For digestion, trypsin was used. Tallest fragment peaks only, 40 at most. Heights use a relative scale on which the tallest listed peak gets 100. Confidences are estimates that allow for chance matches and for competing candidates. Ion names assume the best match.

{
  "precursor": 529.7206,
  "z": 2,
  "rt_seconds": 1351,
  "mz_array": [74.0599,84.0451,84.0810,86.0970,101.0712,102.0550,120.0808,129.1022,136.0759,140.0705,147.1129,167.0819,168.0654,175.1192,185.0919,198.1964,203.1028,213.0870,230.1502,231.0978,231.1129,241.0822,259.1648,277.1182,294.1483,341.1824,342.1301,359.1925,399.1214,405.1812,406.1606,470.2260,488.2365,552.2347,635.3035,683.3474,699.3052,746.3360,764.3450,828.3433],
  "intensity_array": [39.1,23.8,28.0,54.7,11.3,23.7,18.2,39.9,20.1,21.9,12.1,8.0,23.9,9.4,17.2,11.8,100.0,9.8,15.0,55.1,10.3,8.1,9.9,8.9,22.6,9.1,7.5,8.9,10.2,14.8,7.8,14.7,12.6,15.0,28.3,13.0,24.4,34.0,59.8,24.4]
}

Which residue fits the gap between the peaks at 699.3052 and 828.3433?
The peaks are 129.0381 apart, matching glutamate (E) with residue mass 129.0426.

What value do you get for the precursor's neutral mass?
Using (m/z − 1.00728) × 2, the mass is 1057.427 Da.

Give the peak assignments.
74.0599  a1
84.0451  imm(E-H2O)
84.0810  imm(K-NH3)
102.0550  imm(E)
120.0808  imm(F)
129.1022  y1-H2O
147.1129  y1
203.1028  a2
213.0870  b2-H2O
230.1502  y2-CH4SO
231.0978  b2
277.1182  y2-NH3
294.1483  y2
342.1301  b3-H2O
359.1925  y3-CH4SO
405.1812  y3-H2O
406.1606  y3-NH3
488.2365  y4-CH4SO
552.2347  y4
635.3035  y5-CH4SO
699.3052  y5
764.3450  y6-CH4SO
828.3433  y6

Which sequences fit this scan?
TEEFEEM[Oxidation]K (near certain)

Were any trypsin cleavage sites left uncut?
No site was missed.